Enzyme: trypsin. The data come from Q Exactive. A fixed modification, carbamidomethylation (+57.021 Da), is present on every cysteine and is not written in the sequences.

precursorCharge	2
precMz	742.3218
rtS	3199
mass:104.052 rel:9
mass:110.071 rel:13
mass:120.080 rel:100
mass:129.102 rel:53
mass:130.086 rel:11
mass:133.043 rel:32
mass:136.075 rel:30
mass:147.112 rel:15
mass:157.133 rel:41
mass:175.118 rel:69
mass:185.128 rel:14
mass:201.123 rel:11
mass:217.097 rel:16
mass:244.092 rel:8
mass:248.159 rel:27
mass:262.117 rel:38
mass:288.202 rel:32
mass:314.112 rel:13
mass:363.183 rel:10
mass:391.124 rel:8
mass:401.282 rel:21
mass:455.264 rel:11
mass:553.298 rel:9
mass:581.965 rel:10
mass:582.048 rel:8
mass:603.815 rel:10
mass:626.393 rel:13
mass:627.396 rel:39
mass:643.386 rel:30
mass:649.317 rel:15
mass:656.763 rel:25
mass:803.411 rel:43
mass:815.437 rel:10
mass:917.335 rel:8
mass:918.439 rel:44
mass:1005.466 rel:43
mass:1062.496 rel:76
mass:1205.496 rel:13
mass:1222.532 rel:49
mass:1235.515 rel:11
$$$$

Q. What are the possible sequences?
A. FNCGSDCNQIIR
Estimated confidence: firm, 99%
Other candidates: nothing close

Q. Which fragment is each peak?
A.
120.080  imm. F
133.043  imm. C(cam)
175.118  y1
262.117  b2
288.202  y2
401.282  y3
643.386  y5
803.411  y6
918.439  y7
1005.466  y8
1062.496  y9
1205.496  y10-NH3
1222.532  y10

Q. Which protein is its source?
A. Galectin (MEDL_41145, A0A8S3TGA0), residues 227 to 238.

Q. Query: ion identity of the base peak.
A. The ion imm. F gives the peak at m/z 120.080; it corresponds to the immonium ion of phenylalanine.

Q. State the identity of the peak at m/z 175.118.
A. m/z 175.118 is identified as y1, representing the last residue (R), charge 1+.